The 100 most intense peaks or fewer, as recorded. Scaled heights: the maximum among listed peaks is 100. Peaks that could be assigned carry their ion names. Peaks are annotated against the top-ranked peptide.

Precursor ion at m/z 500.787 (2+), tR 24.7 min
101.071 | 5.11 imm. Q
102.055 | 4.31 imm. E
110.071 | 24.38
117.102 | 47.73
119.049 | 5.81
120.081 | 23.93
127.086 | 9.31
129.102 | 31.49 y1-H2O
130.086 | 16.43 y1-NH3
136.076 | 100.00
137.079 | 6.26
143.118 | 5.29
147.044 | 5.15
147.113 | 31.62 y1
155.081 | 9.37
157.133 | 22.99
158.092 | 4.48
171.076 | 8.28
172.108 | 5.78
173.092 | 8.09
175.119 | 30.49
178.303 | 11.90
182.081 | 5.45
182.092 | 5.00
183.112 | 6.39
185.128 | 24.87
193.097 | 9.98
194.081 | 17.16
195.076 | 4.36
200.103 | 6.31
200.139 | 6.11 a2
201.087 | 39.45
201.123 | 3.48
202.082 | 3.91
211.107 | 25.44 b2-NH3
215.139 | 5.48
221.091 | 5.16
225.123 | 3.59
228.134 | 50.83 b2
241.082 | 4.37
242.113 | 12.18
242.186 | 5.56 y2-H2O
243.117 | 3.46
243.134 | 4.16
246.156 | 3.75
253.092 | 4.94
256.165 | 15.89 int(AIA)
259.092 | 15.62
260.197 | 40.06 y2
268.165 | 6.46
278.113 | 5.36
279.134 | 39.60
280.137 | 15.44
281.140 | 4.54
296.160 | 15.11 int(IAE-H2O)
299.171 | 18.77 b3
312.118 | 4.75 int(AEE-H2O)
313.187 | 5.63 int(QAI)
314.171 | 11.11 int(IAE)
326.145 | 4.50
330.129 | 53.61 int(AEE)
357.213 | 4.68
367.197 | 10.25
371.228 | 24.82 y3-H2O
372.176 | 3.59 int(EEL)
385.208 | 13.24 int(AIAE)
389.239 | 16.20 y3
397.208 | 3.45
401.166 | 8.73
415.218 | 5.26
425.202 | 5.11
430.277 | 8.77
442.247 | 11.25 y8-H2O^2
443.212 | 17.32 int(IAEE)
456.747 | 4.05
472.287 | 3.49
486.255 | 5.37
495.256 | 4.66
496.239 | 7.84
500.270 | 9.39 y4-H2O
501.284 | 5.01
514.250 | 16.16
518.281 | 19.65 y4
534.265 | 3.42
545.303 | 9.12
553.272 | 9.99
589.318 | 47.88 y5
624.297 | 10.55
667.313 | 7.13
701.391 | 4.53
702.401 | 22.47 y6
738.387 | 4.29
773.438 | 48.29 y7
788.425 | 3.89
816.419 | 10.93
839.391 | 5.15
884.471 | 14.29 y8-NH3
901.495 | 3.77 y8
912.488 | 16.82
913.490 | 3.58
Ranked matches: {"VQAIAEELK": "high"}
Modified residues: none | Monoisotopic mass: 999.5601 Da | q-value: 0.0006 | Order not shown by the fragments: none

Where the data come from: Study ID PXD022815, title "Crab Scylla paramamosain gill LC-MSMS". This sample is of Scylla paramamosain origin. Gill proteins extracted with 8 M urea and sonication, cleaned up, separated by SDS-PAGE in five fractions, in-gel trypsin digestion, fractions pooled; C18 nanoLC with 194 min gradient on Orbitrap Fusion Lumos, DDA HCD; MaxQuant LFQ. Enzyme used for proteolysis: trypsin. The fragmentation method was HCD, and the measurements were made on Orbitrap Fusion Lumos.